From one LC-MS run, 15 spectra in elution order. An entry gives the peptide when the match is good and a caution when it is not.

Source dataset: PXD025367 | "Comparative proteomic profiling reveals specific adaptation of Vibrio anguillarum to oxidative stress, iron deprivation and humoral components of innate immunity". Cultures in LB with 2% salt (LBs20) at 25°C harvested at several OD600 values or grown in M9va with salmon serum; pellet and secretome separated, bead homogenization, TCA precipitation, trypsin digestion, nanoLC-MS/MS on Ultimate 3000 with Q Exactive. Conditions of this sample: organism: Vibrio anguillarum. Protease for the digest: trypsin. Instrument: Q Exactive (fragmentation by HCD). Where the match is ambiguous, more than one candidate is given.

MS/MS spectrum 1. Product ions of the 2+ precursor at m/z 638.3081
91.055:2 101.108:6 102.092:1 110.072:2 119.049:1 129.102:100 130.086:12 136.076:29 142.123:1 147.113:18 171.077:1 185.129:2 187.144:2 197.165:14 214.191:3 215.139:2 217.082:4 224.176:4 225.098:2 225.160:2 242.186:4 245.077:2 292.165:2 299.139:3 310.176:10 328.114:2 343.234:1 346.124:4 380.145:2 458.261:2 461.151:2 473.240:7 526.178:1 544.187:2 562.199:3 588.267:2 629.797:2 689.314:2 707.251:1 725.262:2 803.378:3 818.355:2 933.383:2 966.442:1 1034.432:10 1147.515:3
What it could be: {"KITDETDYYK": 0.99}
Molecular formula: C57H86N12O21
Cleavages seen: 9 of 9
Neutral mass: 1274.602 Da
Ion assignments: 101.108 a1, 129.102 y1-H2O, 130.086 y1-NH3, 136.076 immonium Y, 147.113 y1, 187.144 internal IT-CO, 214.191 a2, 215.139 internal IT, 217.082 internal TD, 224.176 b2-H2O, 225.160 b2-NH3, 242.186 b2, 245.077 internal DE, 292.165 y2-H2O, 310.176 y2, 328.114 internal TDE-H2O, 343.234 b3, 346.124 internal TDE, 380.145 internal TDY, 458.261 b4, 461.151 internal DETD, 473.240 y3, 588.267 y4, 629.797 precursor-NH3^2, 689.314 y5, 803.378 b7, 818.355 y6, 933.383 y7, 966.442 b8, 1034.432 y8, 1147.515 y9

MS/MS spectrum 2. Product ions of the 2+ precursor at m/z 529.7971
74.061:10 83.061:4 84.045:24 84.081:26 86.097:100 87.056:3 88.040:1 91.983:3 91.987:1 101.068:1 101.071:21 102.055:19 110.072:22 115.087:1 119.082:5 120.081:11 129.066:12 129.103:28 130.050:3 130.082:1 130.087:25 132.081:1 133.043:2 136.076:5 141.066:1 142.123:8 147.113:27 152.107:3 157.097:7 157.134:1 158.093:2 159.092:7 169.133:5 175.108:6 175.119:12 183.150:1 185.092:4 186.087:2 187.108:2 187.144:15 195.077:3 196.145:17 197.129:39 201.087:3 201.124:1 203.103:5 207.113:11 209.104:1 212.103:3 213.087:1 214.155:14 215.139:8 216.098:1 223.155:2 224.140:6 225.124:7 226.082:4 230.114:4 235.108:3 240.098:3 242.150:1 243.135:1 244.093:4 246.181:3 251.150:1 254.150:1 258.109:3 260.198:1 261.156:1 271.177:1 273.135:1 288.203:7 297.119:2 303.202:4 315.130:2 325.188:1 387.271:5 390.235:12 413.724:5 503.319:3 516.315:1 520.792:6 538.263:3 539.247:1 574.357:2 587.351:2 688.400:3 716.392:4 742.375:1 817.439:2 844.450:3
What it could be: {"QIENAISGVK": 0.99}
Molecular formula: C45H79N13O16
Cleavages seen: 8 of 9
Neutral mass: 1057.580 Da
Ion assignments: 84.045 immonium E-H2O, 84.081 immonium K-NH3, 86.097 immonium L/I, 87.056 immonium N, 101.071 a1, 102.055 immonium E, 129.103 y1-H2O, 130.087 y1-NH3, 147.113 y1, 214.155 a2, 224.140 b2-H2O, 225.124 b2-NH3, 242.150 b2, 246.181 y2, 297.119 internal ENA-H2O, 303.202 y3, 315.130 internal ENA, 390.235 y4, 503.319 y5, 520.792 precursor-H2O^2, 538.263 b5-H2O, 539.247 b5-NH3, 574.357 y6, 688.400 y7, 817.439 y8
Another precursor seems to contribute: ITQEAEVLR, charge 2, m/z 529.80; its peaks: 175.119 y1, 215.139 b2, 288.203 y2, 387.271 y3, 516.315 y4, 587.351 y5, 716.392 y6, 844.450 y7

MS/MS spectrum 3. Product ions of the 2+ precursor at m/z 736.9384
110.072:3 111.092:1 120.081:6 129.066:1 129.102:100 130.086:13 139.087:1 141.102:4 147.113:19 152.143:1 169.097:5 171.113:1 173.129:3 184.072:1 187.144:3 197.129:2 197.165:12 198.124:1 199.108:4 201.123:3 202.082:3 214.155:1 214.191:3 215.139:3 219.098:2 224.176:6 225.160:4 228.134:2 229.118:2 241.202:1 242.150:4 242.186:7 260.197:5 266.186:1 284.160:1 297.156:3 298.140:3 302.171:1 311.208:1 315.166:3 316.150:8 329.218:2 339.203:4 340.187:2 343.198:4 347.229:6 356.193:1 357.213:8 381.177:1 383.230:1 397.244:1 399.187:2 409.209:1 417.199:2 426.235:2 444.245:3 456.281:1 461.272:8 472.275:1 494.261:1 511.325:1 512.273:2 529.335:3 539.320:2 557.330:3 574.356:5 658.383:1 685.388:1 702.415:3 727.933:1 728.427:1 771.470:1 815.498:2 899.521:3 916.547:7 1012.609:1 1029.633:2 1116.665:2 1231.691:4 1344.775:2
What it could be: {"KLDSITLQINSLK": 0.99}
Molecular formula: C65H117N17O21
Cleavages seen: 12 of 12
Neutral mass: 1471.862 Da
Ion assignments: 129.102 y1-H2O, 130.086 y1-NH3, 147.113 y1, 214.191 a2, 224.176 b2-H2O, 225.160 b2-NH3, 242.186 b2, 260.197 y2, 284.160 internal SIT-H2O, 297.156 internal INS-H2O, 298.140 internal LDS-H2O, 302.171 internal SIT, 315.166 internal INS, 316.150 internal LDS, 329.218 a3, 339.203 b3-H2O, 340.187 b3-NH3, 343.198 y6-NH3^2, 347.229 y3, 356.193 internal QIN, 357.213 b3, 417.199 internal DSIT, 426.235 b4-H2O, 444.245 b4, 456.281 internal ITLQ, 461.272 y4, 529.335 a5, 539.320 b5-H2O, 557.330 b5, 574.356 y5, 658.383 b6, 685.388 y6-NH3, 702.415 y6, 727.933 precursor-H2O^2, 728.427 precursor-NH3^2, 815.498 y7, 899.521 b8, 916.547 y8, 1012.609 b9, 1029.633 y9, 1116.665 y10, 1231.691 y11, 1344.775 y12

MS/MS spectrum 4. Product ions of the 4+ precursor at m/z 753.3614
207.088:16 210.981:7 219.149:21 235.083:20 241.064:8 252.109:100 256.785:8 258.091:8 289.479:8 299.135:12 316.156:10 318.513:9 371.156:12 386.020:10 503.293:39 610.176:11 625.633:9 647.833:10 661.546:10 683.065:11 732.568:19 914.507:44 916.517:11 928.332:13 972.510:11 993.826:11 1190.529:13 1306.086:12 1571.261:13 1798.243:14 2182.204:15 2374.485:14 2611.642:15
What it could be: {"HNHGFMWNEHLGYVLTC[+57.0215]PSNLGTGLR": 0.60, "something unlisted": 0.40}
Neutral mass: 3009.416 Da
Ion assignments: 235.083 b2-NH3, 252.109 b2, 299.135 internal PSN, 371.156 b3-H2O, 503.293 y5, 914.507 y9

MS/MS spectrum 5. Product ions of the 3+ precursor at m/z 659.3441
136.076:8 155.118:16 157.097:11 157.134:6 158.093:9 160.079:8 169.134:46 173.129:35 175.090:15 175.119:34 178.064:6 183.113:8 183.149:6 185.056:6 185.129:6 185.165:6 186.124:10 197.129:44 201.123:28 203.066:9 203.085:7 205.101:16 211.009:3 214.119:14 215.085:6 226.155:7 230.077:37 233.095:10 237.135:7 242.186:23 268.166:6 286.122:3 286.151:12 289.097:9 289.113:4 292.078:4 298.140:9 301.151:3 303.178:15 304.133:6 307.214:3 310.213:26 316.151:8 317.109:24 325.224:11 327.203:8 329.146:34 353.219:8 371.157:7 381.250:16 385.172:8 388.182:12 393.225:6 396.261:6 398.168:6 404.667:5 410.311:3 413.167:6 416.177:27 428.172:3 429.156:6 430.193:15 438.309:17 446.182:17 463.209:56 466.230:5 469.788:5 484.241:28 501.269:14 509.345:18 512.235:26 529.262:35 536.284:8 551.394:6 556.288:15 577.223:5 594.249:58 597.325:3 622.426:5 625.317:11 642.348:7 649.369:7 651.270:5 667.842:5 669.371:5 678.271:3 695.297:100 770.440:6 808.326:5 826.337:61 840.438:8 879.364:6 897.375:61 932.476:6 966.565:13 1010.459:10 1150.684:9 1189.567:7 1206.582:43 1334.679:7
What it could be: {"LSDNVLKPVIAMTMC[+57.0215]QR": 0.99}
Molecular formula: C83H146N24O25S3
Cleavages seen: 14 of 16
Neutral mass: 1975.010 Da
Ion assignments: 157.134 internal IA-CO, 158.093 y1-NH3, 169.134 internal PV-CO, 173.129 a2, 175.090 internal AM-CO, 175.119 y1, 183.113 b2-H2O, 185.056 internal SD-H2O, 185.129 internal IA, 186.124 internal NV-CO, 197.129 internal PV, 201.123 b2, 203.066 internal SD, 203.085 internal AM, 205.101 internal MT-CO, 214.119 internal NV, 215.085 internal MT-H2O, 226.155 internal KP, 230.077 internal DN, 233.095 internal MT, 242.186 internal LK, 286.122 internal AMT-H2O, 286.151 y2-NH3, 289.097 internal C[+57.0215]Q, 289.113 y4-NH3^2, 292.078 internal MC[+57.0215], 298.140 b3-H2O, 303.178 y2, 304.133 internal AMT, 310.213 internal PVI, 316.151 b3, 317.109 internal SDN, 325.224 internal KPV, 327.203 internal NVL, 329.146 internal DNV, 381.250 internal PVIA, 404.667 y6-H2O^2, 413.167 b4-NH3, 416.177 internal SDNV, 430.193 b4, 438.309 internal VLKP, 446.182 y3-NH3, 463.209 y3, 501.269 a5, 512.235 b5-NH3, 529.262 b5, 577.223 y4-NH3, 594.249 y4, 625.317 b6-NH3, 642.348 b6, 667.842 y11^2, 678.271 y5-NH3, 695.297 y5, 770.440 b7, 808.326 y6-H2O, 826.337 y6, 879.364 y7-H2O, 897.375 y7, 966.565 b9, 1010.459 y8, 1150.684 b11, 1206.582 y10, 1334.679 y11
Another precursor seems to contribute: VHLDAITSDDAGNIYAFR, charge 3, m/z 659.99; its peaks: 237.135 b2, 393.225 y3, 536.284 b5, 556.288 y4, 649.369 b6, 669.371 y5, 840.438 y7

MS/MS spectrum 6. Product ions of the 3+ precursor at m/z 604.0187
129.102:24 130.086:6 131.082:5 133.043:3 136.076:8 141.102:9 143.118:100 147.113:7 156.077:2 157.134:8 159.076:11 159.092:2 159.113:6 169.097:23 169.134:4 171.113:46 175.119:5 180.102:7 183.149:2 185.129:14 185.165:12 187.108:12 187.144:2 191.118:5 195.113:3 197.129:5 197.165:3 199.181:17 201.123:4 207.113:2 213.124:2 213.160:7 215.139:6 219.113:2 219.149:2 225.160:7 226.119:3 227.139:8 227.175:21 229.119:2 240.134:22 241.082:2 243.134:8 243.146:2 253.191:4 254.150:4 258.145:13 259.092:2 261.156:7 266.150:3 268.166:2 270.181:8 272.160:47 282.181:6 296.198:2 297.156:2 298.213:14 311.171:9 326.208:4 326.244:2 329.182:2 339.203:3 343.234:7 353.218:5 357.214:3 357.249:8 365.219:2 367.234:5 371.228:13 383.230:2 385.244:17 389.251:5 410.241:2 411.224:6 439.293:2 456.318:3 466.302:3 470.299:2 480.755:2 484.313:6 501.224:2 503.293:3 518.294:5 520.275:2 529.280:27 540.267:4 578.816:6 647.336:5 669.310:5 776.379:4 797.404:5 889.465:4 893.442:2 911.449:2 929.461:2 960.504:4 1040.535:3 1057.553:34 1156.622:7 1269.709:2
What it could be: {"GIVSALIVPALEEEKNK": 0.99}
Molecular formula: C81H140N20O26
Cleavages seen: 14 of 16
Neutral mass: 1809.034 Da
Ion assignments: 129.102 y1-H2O, 130.086 y1-NH3, 131.082 y2^2, 143.118 a2, 147.113 y1, 171.113 b2, 240.134 internal VSA-H2O, 243.146 y2-H2O, 254.150 internal SAL-H2O, 258.145 internal VSA, 261.156 y2, 268.166 internal VPA, 270.181 b3, 272.160 internal SAL, 282.181 internal PAL, 298.213 internal ALI, 326.244 internal LIV, 339.203 b4-H2O, 357.214 b4, 371.228 internal IVSA, 385.244 internal SALI, 389.251 y3, 410.241 b5-H2O, 411.224 internal PALE, 480.755 y8^2, 518.294 y4, 520.275 y9-H2O^2, 529.280 y9^2, 540.267 internal PALEE, 578.816 y10^2, 647.336 y5, 669.310 internal PALEEE, 776.379 y6, 889.465 y7, 960.504 y8, 1040.535 y9-NH3, 1057.553 y9, 1156.622 y10, 1269.709 y11

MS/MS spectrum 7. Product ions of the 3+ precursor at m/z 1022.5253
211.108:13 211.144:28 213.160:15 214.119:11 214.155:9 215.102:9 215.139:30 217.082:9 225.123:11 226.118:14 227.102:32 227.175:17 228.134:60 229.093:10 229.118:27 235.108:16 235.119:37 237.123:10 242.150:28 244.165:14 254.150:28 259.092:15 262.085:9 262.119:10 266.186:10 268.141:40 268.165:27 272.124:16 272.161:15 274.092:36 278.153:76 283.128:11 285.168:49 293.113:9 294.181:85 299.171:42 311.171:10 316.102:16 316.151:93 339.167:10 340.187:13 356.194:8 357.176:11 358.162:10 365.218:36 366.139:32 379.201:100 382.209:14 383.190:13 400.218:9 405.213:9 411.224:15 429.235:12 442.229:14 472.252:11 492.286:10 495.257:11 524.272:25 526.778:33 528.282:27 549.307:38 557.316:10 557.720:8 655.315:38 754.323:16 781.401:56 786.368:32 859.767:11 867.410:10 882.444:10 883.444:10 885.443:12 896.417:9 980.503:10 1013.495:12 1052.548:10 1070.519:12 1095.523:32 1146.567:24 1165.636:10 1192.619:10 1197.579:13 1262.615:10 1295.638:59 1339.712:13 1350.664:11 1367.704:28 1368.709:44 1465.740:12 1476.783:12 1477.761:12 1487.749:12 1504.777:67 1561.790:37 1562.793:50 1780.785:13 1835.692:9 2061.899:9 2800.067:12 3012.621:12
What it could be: {"QRPTGDNIIGIMAHPPVAYEEVQGITMK": 0.90}
Molecular formula: C134H217N37O41S2
Cleavages seen: 13 of 27
Neutral mass: 3064.554 Da
Ion assignments: 254.150 internal GIT-H2O, 268.141 b2-NH3, 268.165 internal PVA, 272.161 internal GIT, 278.153 y2, 285.168 b2, 294.181 internal PPV, 299.171 internal QGI, 339.167 internal EVQ-H2O, 357.176 internal EVQ, 358.162 internal EEV, 365.218 internal PPVA, 379.201 y3, 400.218 internal QGIT, 492.286 y4, 526.778 b10^2, 528.282 internal PPVAY, 549.307 y5, 655.315 b6, 781.401 y14^2, 882.444 b8, 883.444 b8 iso1, 885.443 y16^2, 1052.548 b10, 1165.636 b11, 1197.579 y10, 1339.712 a13, 1367.704 b13, 1368.709 b13 iso1, 1476.783 a14, 1487.749 b14-NH3, 1504.777 b14, 1561.790 y14, 1562.793 y14 iso1

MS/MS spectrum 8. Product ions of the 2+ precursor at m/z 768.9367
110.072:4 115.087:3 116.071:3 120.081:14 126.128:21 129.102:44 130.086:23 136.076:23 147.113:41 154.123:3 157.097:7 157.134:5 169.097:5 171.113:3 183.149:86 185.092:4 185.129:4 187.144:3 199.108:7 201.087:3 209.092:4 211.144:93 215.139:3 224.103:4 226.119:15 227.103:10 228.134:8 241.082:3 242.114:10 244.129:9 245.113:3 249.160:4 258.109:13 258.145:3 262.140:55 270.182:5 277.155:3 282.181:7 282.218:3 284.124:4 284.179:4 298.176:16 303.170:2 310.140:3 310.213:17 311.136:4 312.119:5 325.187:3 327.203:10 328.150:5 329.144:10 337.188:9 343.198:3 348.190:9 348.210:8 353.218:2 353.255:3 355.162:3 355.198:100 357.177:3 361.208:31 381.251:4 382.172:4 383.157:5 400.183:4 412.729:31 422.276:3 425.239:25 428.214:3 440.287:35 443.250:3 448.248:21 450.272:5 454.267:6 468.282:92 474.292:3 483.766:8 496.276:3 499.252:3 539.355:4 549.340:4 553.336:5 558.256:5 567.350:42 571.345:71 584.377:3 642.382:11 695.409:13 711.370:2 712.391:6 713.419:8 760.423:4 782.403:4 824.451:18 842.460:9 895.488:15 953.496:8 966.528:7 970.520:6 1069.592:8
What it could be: {"QLDEPKLERRPR": 0.80, "something unlisted": 0.20}
Neutral mass: 1535.859 Da
Ion assignments: 357.177 b3, 412.729 b7^2, 567.350 y4-NH3, 584.377 y4, 695.409 y5-H2O, 711.370 b6, 713.419 y5, 760.423 precursor-NH3^2, 824.451 b7, 953.496 b8

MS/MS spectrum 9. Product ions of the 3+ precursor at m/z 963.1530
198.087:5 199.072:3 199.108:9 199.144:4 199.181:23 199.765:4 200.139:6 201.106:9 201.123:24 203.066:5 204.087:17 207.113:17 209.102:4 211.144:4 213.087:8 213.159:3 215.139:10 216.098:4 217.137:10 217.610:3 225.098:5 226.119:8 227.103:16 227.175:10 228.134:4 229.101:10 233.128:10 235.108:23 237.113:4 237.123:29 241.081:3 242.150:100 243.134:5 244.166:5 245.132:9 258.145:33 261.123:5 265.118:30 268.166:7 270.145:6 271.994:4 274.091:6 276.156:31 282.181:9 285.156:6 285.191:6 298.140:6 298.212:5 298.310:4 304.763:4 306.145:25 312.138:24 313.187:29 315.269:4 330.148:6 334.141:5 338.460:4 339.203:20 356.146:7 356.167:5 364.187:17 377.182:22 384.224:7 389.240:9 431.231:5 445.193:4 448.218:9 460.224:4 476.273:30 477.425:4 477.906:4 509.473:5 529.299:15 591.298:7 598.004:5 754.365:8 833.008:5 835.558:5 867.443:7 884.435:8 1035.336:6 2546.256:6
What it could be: {"AVAAYALTLDDRDSMQSVILYDSLEK": 0.90}
Molecular formula: C126H203N31O44S
Cleavages seen: 8 of 25
Neutral mass: 2886.437 Da
Ion assignments: 242.150 b3, 258.145 y2-H2O, 276.156 y2, 285.191 a4, 306.145 internal AAY, 313.187 b4, 377.182 internal AAYA, 389.240 y3, 445.193 internal TLDD, 476.273 y4, 591.298 y5, 754.365 y6, 867.443 y7

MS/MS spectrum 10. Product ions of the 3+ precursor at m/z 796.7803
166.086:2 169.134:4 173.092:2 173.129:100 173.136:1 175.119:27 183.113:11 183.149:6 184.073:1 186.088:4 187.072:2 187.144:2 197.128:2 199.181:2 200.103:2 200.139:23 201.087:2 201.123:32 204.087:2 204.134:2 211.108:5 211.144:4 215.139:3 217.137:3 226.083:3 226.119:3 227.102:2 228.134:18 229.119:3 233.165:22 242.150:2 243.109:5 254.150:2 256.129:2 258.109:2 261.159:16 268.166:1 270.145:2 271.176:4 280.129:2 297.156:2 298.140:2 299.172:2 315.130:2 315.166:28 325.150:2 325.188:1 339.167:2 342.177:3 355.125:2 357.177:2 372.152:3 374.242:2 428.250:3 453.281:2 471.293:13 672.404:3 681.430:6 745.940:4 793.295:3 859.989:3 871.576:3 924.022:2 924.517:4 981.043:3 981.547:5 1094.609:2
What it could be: {"SINLNQEVFMANRPFLLLIR": 0.90}
Molecular formula: C109H178N30O28S
Cleavages seen: 9 of 19
Neutral mass: 2387.319 Da
Ion assignments: 173.129 a2, 175.119 y1, 183.113 b2-H2O, 186.088 internal AN, 200.139 internal IN-CO, 201.123 b2, 211.108 internal EV-H2O, 228.134 internal IN, 229.119 internal EV, 233.165 internal FL-CO, 243.109 internal NQ, 258.109 internal QE, 261.159 internal FL, 271.176 y2-NH3, 297.156 b3-H2O, 298.140 b3-NH3, 315.166 b3, 339.167 internal QEV-H2O, 342.177 internal NLN, 357.177 internal QEV, 372.152 internal NQE, 374.242 internal FLL, 428.250 b4, 471.293 internal PFLL, 672.404 y11^2, 745.940 y12^2, 859.989 y14^2, 871.576 y7, 924.022 y15^2, 924.517 y15^2 iso1, 981.043 y16^2, 981.547 y16^2 iso1, 1094.609 y18^2

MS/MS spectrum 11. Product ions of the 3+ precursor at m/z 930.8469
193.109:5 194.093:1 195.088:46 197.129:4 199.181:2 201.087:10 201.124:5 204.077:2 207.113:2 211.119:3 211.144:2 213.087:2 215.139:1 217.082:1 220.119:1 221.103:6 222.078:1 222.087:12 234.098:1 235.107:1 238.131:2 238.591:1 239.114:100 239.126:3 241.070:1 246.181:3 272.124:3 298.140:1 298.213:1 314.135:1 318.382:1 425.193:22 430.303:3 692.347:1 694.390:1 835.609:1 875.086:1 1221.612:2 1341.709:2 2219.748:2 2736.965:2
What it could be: {"THWPVSENHLLTLEATAYALLALVK": 0.60, "something unlisted": 0.40}
Neutral mass: 2789.519 Da
Ion assignments: 197.129 internal PV, 201.087 internal EA, 207.113 internal AY-CO, 211.119 a2, 215.139 internal LT, 217.082 internal SE, 221.103 b2-H2O, 235.107 internal AY, 239.114 b2, 246.181 y2, 298.213 internal ALL, 425.193 b3, 430.303 y4

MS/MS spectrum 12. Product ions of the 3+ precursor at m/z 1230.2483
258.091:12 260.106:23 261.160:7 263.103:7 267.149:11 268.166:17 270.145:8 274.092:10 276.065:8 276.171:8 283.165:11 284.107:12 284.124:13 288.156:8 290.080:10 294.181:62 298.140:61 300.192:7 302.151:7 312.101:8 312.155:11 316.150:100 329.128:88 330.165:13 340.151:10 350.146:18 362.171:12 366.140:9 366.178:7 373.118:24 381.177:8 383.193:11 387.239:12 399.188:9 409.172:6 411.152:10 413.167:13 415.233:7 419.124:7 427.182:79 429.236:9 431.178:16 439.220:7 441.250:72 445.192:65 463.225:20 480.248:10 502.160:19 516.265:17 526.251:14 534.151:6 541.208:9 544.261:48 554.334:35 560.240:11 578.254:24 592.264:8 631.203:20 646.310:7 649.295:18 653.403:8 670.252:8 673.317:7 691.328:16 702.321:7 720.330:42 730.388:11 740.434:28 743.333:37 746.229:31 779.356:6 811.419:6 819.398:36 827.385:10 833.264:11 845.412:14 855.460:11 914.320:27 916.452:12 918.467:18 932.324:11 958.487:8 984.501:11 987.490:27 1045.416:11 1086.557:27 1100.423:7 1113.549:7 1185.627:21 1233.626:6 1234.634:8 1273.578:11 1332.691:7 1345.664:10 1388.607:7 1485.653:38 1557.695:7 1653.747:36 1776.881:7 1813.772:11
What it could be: {"DISEVFPGIPDHLDAAVVC[+57.0215]PAPDC[+57.0215]EEDSVIFFK": 0.99}
Molecular formula: C165H246N38O54S2
Cleavages seen: 20 of 32
Neutral mass: 3687.723 Da
Ion assignments: 258.091 internal C[+57.0215]P, 260.106 internal VC[+57.0215], 261.160 internal IF, 268.166 internal PGI, 276.065 internal DC[+57.0215], 276.171 y2-H2O, 284.124 internal APD, 288.156 a3, 290.080 internal C[+57.0215]E, 294.181 y2, 298.140 b3-H2O, 300.192 internal SVI, 302.151 internal FPG, 312.155 internal ISE-H2O, 316.150 b3, 329.128 internal C[+57.0215]PA, 330.165 internal ISE, 350.146 internal PDH, 366.178 internal DHL, 373.118 internal PDC[+57.0215], 381.177 internal PAPD, 383.193 internal GIPD, 415.233 internal FPGI, 419.124 internal C[+57.0215]EE, 427.182 b4-H2O, 429.236 internal ISEV, 431.178 internal EDSV, 441.250 y3, 445.192 b4, 480.248 internal PGIPD, 502.160 internal PDC[+57.0215]E, 516.265 a5, 526.251 b5-H2O, 534.151 internal DC[+57.0215]EE, 541.208 internal PAPDC[+57.0215], 544.261 b5, 554.334 y4, 578.254 internal PDHLD, 631.203 internal PDC[+57.0215]EE, 649.295 internal PDHLDA, 653.403 y5, 670.252 internal PAPDC[+57.0215]E, 673.317 b6-H2O, 691.328 b6, 740.434 y6, 743.333 y12^2, 746.229 internal PDC[+57.0215]EED, 827.385 y14^2, 845.412 b8, 855.460 y7, 958.487 b9, 984.501 y8, 1113.549 y9, 1273.578 y10, 1388.607 y11, 1485.653 y12, 1653.747 y14, 1776.881 b17, 1813.772 y15

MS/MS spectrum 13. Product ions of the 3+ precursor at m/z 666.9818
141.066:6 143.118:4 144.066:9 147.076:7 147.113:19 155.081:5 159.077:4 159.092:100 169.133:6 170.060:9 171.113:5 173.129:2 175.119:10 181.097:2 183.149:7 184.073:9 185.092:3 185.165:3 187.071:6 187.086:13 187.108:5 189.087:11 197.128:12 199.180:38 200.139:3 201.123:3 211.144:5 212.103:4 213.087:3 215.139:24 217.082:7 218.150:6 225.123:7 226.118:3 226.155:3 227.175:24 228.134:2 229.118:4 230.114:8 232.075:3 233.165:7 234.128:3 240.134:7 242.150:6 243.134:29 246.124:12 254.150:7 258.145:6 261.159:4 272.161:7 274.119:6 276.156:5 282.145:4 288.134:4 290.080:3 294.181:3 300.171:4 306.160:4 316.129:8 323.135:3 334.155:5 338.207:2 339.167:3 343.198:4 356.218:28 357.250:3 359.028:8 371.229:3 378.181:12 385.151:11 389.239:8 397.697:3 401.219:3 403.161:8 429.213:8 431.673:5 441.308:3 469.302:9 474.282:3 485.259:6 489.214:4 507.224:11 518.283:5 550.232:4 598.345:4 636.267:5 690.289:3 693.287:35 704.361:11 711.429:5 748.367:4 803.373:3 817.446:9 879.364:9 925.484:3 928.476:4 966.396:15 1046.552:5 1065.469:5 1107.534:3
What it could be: {"DTWFLTGIVSWGEEC[+57.0215]AK": 0.99}
Molecular formula: C91H131N21O28S
Cleavages seen: 12 of 16
Neutral mass: 1997.924 Da
Ion assignments: 147.113 y1, 159.092 immonium W, 189.087 a2, 200.139 y2-H2O, 201.123 y2-NH3, 217.082 b2, 218.150 y2, 254.150 internal LTG-H2O, 272.161 internal LTG, 371.229 internal TGIV, 378.181 y3, 385.151 b3-H2O, 403.161 b3, 431.673 y7-NH3^2, 489.214 y4-H2O, 507.224 y4, 550.232 b4, 636.267 y5, 693.287 y6, 803.373 b7-H2O, 879.364 y7, 966.396 y8, 1065.469 y9
Another precursor seems to contribute: ILEIIELQTQIWELEK, charge 3, m/z 666.71; its peaks: 227.175 b2, 276.156 y2, 356.218 b3, 389.239 y3, 469.302 b4, 518.283 y4, 704.361 y5, 711.429 b6, 817.446 y6, 1046.552 y8

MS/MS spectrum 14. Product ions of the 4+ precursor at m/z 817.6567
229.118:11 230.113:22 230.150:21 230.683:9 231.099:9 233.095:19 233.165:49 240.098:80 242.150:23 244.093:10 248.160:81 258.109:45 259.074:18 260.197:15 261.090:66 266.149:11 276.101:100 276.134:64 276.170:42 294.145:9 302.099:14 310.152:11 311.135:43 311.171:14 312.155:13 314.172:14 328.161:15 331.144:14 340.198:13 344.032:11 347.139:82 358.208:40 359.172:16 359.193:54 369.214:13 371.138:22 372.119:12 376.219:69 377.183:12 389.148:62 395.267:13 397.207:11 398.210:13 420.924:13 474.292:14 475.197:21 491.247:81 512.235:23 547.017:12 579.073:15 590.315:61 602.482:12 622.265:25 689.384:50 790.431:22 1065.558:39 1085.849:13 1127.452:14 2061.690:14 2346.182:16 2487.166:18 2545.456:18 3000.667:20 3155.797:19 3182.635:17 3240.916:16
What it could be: {"M[+15.9949]QAQFKPLADDLQAQMEQLFQTVVDQTK": 0.90}
Molecular formula: C142H227N37O47S2
Cleavages seen: 11 of 27
Neutral mass: 3266.598 Da
Ion assignments: 229.118 internal DL, 230.113 internal QT, 230.150 y2-H2O, 233.095 internal ME-CO, 240.098 internal EQ-H2O, 242.150 internal LQ, 244.093 internal DQ, 248.160 y2, 258.109 internal EQ, 259.074 b2-NH3, 261.090 internal ME, 276.101 b2, 276.134 internal QF, 276.170 internal FK, 302.099 internal ADD, 314.172 internal VVD, 328.161 internal QAQ, 331.144 internal AQM, 347.139 b3, 358.208 y3-H2O, 359.172 internal FQT-H2O, 359.193 y3-NH3, 371.138 internal QME-H2O, 376.219 y3, 377.183 internal FQT, 389.148 internal QME, 397.207 internal PLAD, 475.197 b4, 491.247 y4, 512.235 internal PLADD, 590.315 y5, 622.265 b5, 689.384 y6, 790.431 y7, 1065.558 y9

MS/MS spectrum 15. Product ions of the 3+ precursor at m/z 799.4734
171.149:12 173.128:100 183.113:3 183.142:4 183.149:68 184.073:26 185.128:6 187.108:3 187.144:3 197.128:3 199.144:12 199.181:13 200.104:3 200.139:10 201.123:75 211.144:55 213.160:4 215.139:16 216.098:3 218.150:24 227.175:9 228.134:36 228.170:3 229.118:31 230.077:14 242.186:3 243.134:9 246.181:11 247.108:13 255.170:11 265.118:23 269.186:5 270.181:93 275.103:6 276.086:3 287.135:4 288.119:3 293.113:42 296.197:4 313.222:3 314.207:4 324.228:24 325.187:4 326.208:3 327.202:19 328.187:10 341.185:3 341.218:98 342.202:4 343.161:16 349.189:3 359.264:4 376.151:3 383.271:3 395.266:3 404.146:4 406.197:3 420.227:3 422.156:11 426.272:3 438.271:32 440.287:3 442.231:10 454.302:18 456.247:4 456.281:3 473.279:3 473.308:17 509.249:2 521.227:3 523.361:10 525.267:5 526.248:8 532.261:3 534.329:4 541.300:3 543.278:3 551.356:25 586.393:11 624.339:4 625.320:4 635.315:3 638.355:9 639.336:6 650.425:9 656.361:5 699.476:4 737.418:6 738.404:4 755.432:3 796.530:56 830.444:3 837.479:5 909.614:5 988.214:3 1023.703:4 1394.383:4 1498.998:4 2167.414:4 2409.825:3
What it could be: {"SLIDNLVVVEYELLPIINLVK": 0.99}
Molecular formula: C113H190N24O32
Cleavages seen: 12 of 20
Neutral mass: 2395.398 Da
Ion assignments: 173.128 a2, 183.113 b2-H2O, 201.123 b2, 228.170 y2-H2O, 246.181 y2, 296.197 b3-H2O, 314.207 b3, 324.228 internal LLP, 327.202 internal NLV, 328.187 internal VVE, 341.218 internal IIN, 342.202 internal LID, 343.161 internal IDN, 359.264 y3, 404.146 internal EYE-H2O, 406.197 internal YEL, 422.156 internal EYE, 426.272 internal NLVV, 438.271 internal PIIN, 440.287 internal INLV, 442.231 internal DNLV, 454.302 internal IINL, 456.247 internal LIDN, 456.281 y4-NH3, 473.308 y4, 521.227 internal VEYE, 525.267 b5-H2O, 526.248 b5-NH3, 543.278 b5, 551.356 internal PIINL, 586.393 y5, 638.355 b6-H2O, 639.336 b6-NH3, 650.425 internal PIINLV, 656.361 b6, 699.476 y6, 737.418 b7-H2O, 738.404 b7-NH3, 755.432 b7, 796.530 y7, 837.479 b8-NH3, 909.614 y8